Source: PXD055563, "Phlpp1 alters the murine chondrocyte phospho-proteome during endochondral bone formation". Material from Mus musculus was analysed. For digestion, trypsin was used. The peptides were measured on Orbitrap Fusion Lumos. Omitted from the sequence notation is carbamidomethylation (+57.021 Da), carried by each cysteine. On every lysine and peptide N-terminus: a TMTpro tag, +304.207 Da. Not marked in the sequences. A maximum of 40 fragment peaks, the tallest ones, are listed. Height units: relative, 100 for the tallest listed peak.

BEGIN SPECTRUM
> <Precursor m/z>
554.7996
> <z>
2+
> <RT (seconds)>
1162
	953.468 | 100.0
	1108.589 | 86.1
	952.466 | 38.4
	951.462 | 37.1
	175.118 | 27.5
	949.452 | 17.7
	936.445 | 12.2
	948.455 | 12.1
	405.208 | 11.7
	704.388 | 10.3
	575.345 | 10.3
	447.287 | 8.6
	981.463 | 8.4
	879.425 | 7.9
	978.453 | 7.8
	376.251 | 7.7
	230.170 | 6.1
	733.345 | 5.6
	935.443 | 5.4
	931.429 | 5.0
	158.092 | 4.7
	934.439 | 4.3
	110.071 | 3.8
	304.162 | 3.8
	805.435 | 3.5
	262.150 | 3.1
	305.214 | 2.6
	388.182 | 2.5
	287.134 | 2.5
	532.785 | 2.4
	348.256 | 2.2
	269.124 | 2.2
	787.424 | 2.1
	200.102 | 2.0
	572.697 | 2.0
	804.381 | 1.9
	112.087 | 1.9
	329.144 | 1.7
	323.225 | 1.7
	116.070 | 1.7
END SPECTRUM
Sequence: AAQETER
P(correct): 99%
Close rivals: -
Chemical formula: C39[13C]7H78N12[15N]2O17 | Bond coverage: 6 of 6 | Order taken from the database: none
Annotated peaks: 112.087 -> imm(R-NH3); 158.092 -> y1-NH3; 175.118 -> y1; 287.134 -> y2-NH3; 304.162 -> y2; 305.214 -> tag ion; 329.144 -> internal AQE; 348.256 -> a1; 376.251 -> b1; 388.182 -> y3-NH3; 405.208 -> y3; 447.287 -> b2; 575.345 -> b3; 704.388 -> b4; 733.345 -> y6; 787.424 -> b5-H2O; 805.435 -> b5; 1108.589 -> p